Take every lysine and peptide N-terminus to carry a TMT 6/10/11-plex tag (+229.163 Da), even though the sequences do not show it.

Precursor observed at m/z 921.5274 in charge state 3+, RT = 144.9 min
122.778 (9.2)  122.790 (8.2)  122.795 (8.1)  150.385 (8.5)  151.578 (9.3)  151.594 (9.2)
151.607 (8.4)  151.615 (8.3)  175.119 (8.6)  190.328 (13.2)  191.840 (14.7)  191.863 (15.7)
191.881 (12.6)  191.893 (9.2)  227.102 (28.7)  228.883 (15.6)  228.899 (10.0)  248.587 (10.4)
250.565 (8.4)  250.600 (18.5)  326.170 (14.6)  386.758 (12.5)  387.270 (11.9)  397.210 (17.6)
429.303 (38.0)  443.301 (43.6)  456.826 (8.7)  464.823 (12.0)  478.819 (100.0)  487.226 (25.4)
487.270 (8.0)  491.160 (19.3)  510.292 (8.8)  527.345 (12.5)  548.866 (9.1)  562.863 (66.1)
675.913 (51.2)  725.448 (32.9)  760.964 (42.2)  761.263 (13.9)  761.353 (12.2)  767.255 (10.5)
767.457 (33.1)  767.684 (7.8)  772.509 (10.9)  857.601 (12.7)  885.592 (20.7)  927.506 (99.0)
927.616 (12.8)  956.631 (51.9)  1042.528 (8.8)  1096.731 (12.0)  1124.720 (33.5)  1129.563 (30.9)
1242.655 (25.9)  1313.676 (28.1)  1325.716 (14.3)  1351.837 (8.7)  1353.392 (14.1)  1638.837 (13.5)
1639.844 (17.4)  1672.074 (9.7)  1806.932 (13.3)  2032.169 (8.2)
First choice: KANIAPAPEVALSDPAAWDVLR (confidence 99%)
Mods: only the fixed ones | Elemental formula: C120[13C]8H206N30[15N]2O35 | Calculated mass: 2761.5532 Da | Matched intensity: 64% | Bonds covered: 13 of 21 | Protein's organism: Lacticaseibacillus rhamnosus | Measured neutral mass: 2761.560 Da
Marked peaks: b5++ at 478.819, y8+ at 927.506, b7++ at 562.863, b5+ at 956.631, b9++ at 675.913, b4++ at 443.301, b11++ at 760.964, b7+ at 1124.720, b10++ at 725.448, y10+ at 1129.563, PE internal at 227.102, y12+ at 1313.676, y11+ at 1242.655, b4+ at 885.592, APEV internal at 397.210, y15+ iso1 at 1639.844, PEV internal at 326.170, y15+ at 1638.837, y17+ at 1806.932, a4+ at 857.601, b6++ at 527.345, b3++ at 386.758, a7+ at 1096.731, y3+ at 387.270, b3+ at 772.509, y9+ at 1042.528, PEVAL internal at 510.292, y1+ at 175.119

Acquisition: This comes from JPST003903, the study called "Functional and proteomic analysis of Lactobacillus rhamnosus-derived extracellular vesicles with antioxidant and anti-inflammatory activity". Organism: Lacticaseibacillus rhamnosus. Experimental condition: strain: BS-Pro-8 (KCTC 15876BP); material: bacterial vesicles (extracellular vesicles and cell-derived vesicles, pooled); method: TMT 6-plex, nano-LC C18, Orbitrap Exploris 480; tmt channels: extracellular vesicles and cell-derived vesicles. The enzyme used for digestion was trypsin. Fragment ions were generated by HCD.